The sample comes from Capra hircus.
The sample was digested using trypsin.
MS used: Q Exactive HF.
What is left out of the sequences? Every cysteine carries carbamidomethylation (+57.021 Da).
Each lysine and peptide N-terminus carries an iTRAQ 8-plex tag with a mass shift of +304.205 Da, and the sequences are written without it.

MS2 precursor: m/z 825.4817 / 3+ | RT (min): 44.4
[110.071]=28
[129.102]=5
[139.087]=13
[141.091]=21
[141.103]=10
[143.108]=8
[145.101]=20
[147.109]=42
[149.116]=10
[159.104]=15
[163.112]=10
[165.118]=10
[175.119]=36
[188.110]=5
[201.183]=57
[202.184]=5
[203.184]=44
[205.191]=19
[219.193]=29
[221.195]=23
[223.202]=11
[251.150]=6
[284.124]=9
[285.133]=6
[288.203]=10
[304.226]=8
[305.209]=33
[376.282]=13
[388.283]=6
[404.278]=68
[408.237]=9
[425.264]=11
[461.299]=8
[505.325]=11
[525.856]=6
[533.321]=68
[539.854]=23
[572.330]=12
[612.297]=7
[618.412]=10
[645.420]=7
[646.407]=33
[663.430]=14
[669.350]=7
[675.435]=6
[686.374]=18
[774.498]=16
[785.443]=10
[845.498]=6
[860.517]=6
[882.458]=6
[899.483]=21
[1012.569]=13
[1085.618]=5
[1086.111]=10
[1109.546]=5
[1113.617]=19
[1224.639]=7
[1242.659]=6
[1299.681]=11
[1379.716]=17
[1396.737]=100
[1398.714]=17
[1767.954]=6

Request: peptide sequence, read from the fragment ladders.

Precursor m/z = 825.4817, charge = 3+, neutral mass = 2473.423 Da.

y-ion series, C-terminus onward, starting at 19.018 (water plus a proton):
y1 175.119: +156.101 = R
y2 288.203: +113.084 = L/I
y3 425.264: +137.061 = H
y4 572.330: +147.066 = F
y5 686.374: +114.044 = N
y6 785.443: +99.069 = V
y7 899.483: +114.040 = N
y8 1012.569: +113.086 = L/I
y9 1113.617: +101.048 = T
y10 1242.659: +129.042 = E
y11 1299.681: +57.022 = G
y12 1396.737: +97.056 = P
From the final y ion to the full peptide (MH+): 1077.69 = an unassigned stretch

b series, read from the N-terminus, beginning at a proton (1.007):
b1 404.278: +403.271 = V with the terminal +304.21
b2 533.321: +129.043 = E
b3 646.407: +113.086 = L/I

Joining the ladders at b 646.407 and y 1396.737: 432.29 = K(+304.21)

The matched peptide is VELKPGETLNVNFHLR, calculated mass 2473.427 Da. The masses do not tell L from I, so that choice is not read from the ladders.

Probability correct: 0.99
Assignments: Imm-H (110.071), y(1) (175.119), internal HL (251.150), internal PGE (284.124), internal FH (285.133), y(2) (288.203), b(1) (404.278), y(3)-NH3 (408.237), y(3) (425.264), a(2) (505.325), b(2) (533.321), b(4)²⁺ (539.854), y(4) (572.330), internal PGETLN (612.297), a(3) (618.412), b(3) (646.407), y(5)-NH3 (669.350), internal ELK (675.435), y(5) (686.374), y(6) (785.443), b(10)²⁺ (845.498), y(7)-NH3 (882.458), y(7) (899.483), y(8) (1012.569), b(14)-NH3²⁺ (1085.618), b(14)-NH3²⁺+i (1086.111), y(9) (1113.617), y(10)-H2O (1224.639), y(10) (1242.659), y(11) (1299.681), y(12)-NH3 (1379.716), y(12) (1396.737)